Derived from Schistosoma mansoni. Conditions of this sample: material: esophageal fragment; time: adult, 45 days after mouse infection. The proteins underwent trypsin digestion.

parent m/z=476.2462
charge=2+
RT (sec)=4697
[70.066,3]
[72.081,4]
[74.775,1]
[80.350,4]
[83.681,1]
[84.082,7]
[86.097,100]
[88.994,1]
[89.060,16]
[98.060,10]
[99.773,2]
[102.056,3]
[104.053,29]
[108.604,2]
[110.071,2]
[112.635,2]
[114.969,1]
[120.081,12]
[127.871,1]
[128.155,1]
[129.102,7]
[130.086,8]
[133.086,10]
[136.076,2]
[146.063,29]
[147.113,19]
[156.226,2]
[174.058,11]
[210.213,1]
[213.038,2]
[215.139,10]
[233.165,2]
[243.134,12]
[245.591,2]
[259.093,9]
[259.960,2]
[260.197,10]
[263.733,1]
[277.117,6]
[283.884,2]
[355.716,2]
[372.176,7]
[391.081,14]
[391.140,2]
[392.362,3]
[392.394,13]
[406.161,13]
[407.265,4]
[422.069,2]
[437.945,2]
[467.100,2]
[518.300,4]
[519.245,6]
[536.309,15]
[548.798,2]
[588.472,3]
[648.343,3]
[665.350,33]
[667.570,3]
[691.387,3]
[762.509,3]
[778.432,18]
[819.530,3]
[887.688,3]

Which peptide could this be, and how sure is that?
* (ac)-MLEEFIK	99%

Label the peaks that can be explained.
84.082 -> imm. K-NH3, 86.097 -> imm. L/I, 102.056 -> imm. E, 104.053 -> imm. M, 120.081 -> imm. F, 129.102 -> y(1)-H2O, 130.086 -> y(1)-NH3, 146.063 -> a(1), 147.113 -> y(1), 174.058 -> b(1), 215.139 -> int. LE-CO, 243.134 -> int. LE, 259.093 -> int. EE, 260.197 -> y(2), 277.117 -> int. EF, 372.176 -> int. LEE, 406.161 -> int. EEF, 407.265 -> y(3), 518.300 -> y(4)-H2O, 519.245 -> int. LEEF, 536.309 -> y(4), 665.350 -> y(5), 778.432 -> y(6)

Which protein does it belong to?
Tegument-associated antigen (B8YCP4), residues 1 to 7; it is shared, with other genes numbering 1.